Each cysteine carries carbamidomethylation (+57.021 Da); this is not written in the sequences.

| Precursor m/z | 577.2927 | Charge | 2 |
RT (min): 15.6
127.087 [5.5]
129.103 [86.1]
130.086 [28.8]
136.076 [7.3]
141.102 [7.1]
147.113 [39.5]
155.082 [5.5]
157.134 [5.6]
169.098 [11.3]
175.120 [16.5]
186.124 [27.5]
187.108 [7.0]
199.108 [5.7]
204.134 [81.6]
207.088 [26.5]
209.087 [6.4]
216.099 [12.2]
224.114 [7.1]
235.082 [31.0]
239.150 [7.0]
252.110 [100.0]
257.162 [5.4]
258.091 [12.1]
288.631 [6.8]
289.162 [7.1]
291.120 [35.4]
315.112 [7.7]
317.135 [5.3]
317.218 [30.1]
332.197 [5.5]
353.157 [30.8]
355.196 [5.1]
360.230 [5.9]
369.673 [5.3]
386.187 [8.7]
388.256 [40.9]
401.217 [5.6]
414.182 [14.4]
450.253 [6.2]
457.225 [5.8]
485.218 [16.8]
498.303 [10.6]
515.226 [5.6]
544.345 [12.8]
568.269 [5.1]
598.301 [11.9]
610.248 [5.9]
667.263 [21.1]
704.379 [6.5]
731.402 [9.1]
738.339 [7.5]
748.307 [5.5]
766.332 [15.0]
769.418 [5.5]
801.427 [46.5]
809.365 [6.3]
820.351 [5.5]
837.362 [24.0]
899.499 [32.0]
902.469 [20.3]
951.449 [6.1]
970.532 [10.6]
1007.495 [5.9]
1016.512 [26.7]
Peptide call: HNTPCGVALGK - secure
Modified residues: only the fixed ones
Chemical formula: C48H80N16O15S
Theoretical neutral mass: 1152.5710 Da
Precursor mass error: -0.1 ppm
Bond coverage: 10 of 10
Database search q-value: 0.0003
Neutral mass: 1152.571 Da
Stretches of unproven order: none
Fragment annotation: [(129.103, "y1-H2O"), (130.086, "y1-NH3"), (147.113, "y1"), (186.124, "y2-H2O"), (187.108, "y2-NH3"), (199.108, "int TP"), (204.134, "y2"), (216.099, "int NT"), (224.114, "a2"), (235.082, "b2-NH3"), (252.110, "b2"), (258.091, "int PC"), (315.112, "int PCG"), (317.218, "y3"), (353.157, "b3"), (388.256, "y4"), (401.217, "y8++"), (414.182, "int PCGV"), (485.218, "int PCGVA"), (544.345, "y6"), (598.301, "int PCGVAL"), (610.248, "b5"), (667.263, "b6"), (704.379, "y7"), (738.339, "a7"), (766.332, "b7"), (801.427, "y8"), (820.351, "b8-NH3"), (837.362, "b8"), (902.469, "y9"), (1016.512, "y10")]

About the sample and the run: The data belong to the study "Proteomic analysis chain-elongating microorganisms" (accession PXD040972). Recorded for this sample: organism: Clostridium kluyveri-dominated enrichment culture; material: cell pellet; medium: mineral medium. The sample was digested using trypsin. The peptide ions were fragmented by HCD; the mass spectrometer was Q Exactive.